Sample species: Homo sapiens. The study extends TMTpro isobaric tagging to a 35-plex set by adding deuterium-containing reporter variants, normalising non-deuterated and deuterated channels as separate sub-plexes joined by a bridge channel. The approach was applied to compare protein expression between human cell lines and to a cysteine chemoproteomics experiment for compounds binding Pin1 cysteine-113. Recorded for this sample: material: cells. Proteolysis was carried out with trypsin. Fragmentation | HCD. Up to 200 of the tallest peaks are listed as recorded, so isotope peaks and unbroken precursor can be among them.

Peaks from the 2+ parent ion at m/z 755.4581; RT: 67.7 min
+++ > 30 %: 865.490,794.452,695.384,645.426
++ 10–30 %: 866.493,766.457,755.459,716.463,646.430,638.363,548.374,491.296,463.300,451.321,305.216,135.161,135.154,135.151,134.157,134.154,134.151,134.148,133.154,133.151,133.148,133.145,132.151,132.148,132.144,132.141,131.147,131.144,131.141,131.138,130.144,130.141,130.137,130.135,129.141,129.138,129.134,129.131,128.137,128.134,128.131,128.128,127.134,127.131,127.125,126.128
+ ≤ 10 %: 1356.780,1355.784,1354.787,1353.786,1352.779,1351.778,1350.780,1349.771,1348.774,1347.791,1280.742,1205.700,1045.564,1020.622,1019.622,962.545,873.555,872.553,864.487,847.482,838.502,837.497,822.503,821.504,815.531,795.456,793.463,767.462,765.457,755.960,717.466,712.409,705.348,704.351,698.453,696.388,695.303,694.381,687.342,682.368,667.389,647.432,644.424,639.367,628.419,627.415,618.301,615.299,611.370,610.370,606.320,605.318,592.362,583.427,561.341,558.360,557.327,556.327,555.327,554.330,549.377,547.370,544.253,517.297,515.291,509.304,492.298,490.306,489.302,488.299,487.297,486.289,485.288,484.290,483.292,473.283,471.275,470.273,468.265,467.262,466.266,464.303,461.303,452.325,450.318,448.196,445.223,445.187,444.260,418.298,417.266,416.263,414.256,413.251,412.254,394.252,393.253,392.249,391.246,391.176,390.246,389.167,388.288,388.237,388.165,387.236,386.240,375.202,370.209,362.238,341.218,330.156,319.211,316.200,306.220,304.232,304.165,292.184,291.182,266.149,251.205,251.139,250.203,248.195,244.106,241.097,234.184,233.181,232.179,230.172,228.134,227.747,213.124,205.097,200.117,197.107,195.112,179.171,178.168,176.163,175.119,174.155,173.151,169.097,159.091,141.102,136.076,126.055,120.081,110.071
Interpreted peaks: 120.081: Imm-F | 126.128: reporter ion | 127.125: reporter ion | 127.131: reporter ion | 127.134: reporter ion | 128.128: reporter ion | 128.131: reporter ion | 128.134: reporter ion | 128.137: reporter ion | 129.131: reporter ion | 129.134: reporter ion | 129.138: reporter ion | 129.141: reporter ion | 130.135: reporter ion | 130.137: reporter ion | 130.141: reporter ion | 130.144: reporter ion | 131.138: reporter ion | 131.141: reporter ion | 131.144: reporter ion | 131.147: reporter ion | 132.141: reporter ion | 132.144: reporter ion | 132.148: reporter ion | 132.151: reporter ion | 133.145: reporter ion | 133.148: reporter ion | 133.151: reporter ion | 133.154: reporter ion | 134.148: reporter ion | 134.151: reporter ion | 134.154: reporter ion | 134.157: reporter ion | 135.151: reporter ion | 135.154: reporter ion | 135.161: reporter ion | 141.102: internal AP-CO | 159.091: Imm-W | 169.097: internal AP | 195.112: internal PP | 205.097: internal FG | 228.134: internal GVA | 266.149: internal APP | 304.165: internal FGV | 305.216: cleaved tag | 306.220: cleaved tag M+1 | 375.202: internal FGVA | 451.321: y1 | 452.325: y1 M+1 | 463.300: a1 | 464.303: a1 M+1 | 491.296: b1 | 492.298: b1 M+1 | 548.374: y2 | 549.377: y2 M+1 | 610.370: a2 | 611.370: a2 M+1 | 627.415: y3-H2O | 628.419: y3-H2O M+1 | 638.363: b2 | 639.367: b2 M+1 | 645.426: y3 | 646.430: y3 M+1 | 647.432: y3 M+2 | 667.389: a3 | 695.384: b3 | 696.388: b3 M+1 | 698.453: y4-H2O | 716.463: y4 | 717.466: y4 M+1 | 755.459: precursor(2+) | 755.960: precursor(2+) M+1 | 766.457: a4 | 767.462: a4 M+1 | 794.452: b4 | 795.456: b4 M+1 | 815.531: y5 | 837.497: a5 | 838.502: a5 M+1 | 847.482: b5-H2O | 865.490: b5 | 866.493: b5 M+1 | 872.553: y6 | 873.555: y6 M+1 | 962.545: b6 | 1019.622: y7 | 1020.622: y7 M+1
Peptide call: [TMTpro]-WFGVAPPK[TMTpro]
Probability: 0.99
Alternatives: n/a
Calculated mass: 1508.9001 Da
Mass error: +1.0 ppm
Share of listed intensity explained: 89%
Bonds covered: 7 of 7
From protein: SURP and G-patch domain-containing protein 1 (SUGP1, Q8IWZ8)
Neutral mass: 1508.902 Da
Order not shown by the fragments: none